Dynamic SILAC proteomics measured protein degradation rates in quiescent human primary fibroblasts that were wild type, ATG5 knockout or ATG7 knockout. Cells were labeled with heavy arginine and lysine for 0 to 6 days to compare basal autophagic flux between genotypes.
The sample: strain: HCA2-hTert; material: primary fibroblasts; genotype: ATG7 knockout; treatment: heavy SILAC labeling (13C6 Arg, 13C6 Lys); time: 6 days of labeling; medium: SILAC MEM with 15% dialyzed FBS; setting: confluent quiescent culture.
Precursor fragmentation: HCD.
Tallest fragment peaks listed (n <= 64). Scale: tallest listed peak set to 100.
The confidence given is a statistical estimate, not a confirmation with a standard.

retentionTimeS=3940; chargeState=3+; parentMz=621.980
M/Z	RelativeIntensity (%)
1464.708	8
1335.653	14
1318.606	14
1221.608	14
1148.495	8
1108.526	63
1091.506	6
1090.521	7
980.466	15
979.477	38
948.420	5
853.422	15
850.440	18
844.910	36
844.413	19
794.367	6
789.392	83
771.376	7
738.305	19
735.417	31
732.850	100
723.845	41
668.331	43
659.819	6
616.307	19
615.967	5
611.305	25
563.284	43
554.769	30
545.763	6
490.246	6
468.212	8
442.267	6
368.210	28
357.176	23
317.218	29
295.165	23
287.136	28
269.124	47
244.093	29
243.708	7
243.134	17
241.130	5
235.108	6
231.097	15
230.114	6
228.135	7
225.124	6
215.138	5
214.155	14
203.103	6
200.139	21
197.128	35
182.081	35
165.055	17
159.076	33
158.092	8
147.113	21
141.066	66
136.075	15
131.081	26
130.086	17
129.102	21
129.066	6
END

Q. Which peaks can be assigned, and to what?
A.
147.113	y1 +K
317.218	y3 +GL
735.417	y6 +FRD
368.210	y6++
850.440	y7 +D
979.477	y8 +E
490.246	y8++
1108.526	y9 +E
554.769	y9++
1221.608	y10 +I
611.305	y10++
1335.653	y11 +N
668.331	y11++
1464.708	y12 +E
732.850	y12++
789.392	y13++ +I
853.422	y14++ +Q
159.076	b2 +GT
287.136	b3 +Q
129.102	y1-H2O
130.086	y1-NH3
1090.521	y9-H2O
1091.506	y9-NH3
545.763	y9-H2O++
659.819	y11-NH3++
723.845	y12-H2O++
844.413	y14-H2O++
844.910	y14-NH3++
141.066	b2-H2O
269.124	b3-H2O
131.081	a2
615.967	parent-H2O+++
200.139	int(NI-CO)
215.138	int(IE-CO)
225.124	int(IE-H2O)
228.135	int(NI)
230.114	int(TQ)
243.134	int(IE)
244.093	int(EN)
357.176	int(IEN)

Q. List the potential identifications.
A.
* GTQIENIEEDFRDGLK, probability 0.90

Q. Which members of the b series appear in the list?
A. b2 and b3.

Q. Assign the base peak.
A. m/z: 732.850 | Ion: y12++ | Description: the last 12 residues (ENIEEDFRDGLK), charge 2+

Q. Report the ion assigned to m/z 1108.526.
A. The peak at m/z 1108.526 is y9: the last 9 residues (EEDFRDGLK), charge 1+.

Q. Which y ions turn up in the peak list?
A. y1, y3, y6, y7, y8, y9, y10, y11, y12, y13 and y14.